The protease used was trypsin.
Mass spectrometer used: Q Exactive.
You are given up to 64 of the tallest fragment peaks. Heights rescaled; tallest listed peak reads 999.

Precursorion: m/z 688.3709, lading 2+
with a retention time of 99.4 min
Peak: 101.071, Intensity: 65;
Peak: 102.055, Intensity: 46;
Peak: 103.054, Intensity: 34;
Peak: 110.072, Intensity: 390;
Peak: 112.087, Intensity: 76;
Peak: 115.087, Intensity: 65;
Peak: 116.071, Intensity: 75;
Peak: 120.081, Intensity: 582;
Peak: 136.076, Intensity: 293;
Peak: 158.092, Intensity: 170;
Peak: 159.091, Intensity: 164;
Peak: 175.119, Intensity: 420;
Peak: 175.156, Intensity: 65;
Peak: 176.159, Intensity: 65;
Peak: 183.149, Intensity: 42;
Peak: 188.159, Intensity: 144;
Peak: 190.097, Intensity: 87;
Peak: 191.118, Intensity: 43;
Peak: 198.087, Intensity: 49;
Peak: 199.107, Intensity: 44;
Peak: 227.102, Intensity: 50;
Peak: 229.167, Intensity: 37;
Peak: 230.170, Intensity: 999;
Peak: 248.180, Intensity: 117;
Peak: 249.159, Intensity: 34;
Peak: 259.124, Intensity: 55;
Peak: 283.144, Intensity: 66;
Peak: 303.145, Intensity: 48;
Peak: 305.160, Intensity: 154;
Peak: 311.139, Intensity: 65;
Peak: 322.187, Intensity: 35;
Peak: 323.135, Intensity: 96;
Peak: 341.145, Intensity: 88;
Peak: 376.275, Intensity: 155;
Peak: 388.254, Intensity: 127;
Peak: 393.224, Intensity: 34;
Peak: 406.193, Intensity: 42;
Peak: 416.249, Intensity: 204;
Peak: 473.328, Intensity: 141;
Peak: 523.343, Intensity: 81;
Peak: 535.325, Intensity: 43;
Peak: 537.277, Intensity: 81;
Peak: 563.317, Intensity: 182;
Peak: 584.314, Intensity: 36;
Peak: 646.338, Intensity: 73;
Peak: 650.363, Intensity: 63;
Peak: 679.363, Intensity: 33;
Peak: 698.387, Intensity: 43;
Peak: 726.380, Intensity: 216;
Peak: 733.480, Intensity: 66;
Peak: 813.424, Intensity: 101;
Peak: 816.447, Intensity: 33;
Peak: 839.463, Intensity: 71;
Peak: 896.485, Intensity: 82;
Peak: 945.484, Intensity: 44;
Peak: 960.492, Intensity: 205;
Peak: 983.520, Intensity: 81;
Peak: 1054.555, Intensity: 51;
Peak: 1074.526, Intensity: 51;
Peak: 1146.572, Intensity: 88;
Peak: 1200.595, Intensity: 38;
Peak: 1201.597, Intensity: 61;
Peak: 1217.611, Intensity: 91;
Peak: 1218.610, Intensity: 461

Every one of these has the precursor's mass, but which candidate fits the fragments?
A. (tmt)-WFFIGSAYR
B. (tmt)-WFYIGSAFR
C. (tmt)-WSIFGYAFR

Selected: B, (tmt)-WFYIGSAFR. Per candidate, the matched b and y ions number 5 for A, 14 for B and 7 for C.

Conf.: 99%
Peak identities: R-NH3 immonium (112.087), F immonium (120.081), Y immonium (136.076), y1-NH3 (158.092), W immonium (159.091), y1 (175.119), tag ion (230.170), internal FY-CO (283.144), y2-NH3 (305.160), internal FY (311.139), y2 (322.187), a1 (388.254), y3 (393.224), b1 (416.249), a2 (535.325), y5 (537.277), b2 (563.317), y6 (650.363), precursor-H2O^2 (679.363), a3 (698.387), b3 (726.380), y7 (813.424), b4 (839.463), b5 (896.485), y8 (960.492), b6 (983.520), b7 (1054.555)